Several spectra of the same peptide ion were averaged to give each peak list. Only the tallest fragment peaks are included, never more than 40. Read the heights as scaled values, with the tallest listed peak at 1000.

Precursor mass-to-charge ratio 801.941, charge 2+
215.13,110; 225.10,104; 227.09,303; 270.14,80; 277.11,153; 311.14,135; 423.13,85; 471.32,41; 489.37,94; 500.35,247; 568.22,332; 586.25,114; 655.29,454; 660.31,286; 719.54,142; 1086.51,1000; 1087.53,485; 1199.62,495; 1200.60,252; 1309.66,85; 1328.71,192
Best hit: FQQLSPEIVEITAK - highly likely, 90%
Explained intensity: 70% | Bond coverage: 3 of 13
Interpreted peaks:
  1086.51 y10
  1199.62 y11
  1087.53 y10 isotope
  655.29 y12-H2O(2+)
  660.31 y6
  1200.60 y11 isotope
  500.35 y9(2+) or b4-NH3
  719.54 y13-H2O(2+)
  586.25 b5-H2O
  489.37 a4
  1309.66 y12-H2O

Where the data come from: Species of origin: Zea mays. Fragmentation method: HCD. Low-resolution MS/MS; allow 0.5 m/z on fragment masses.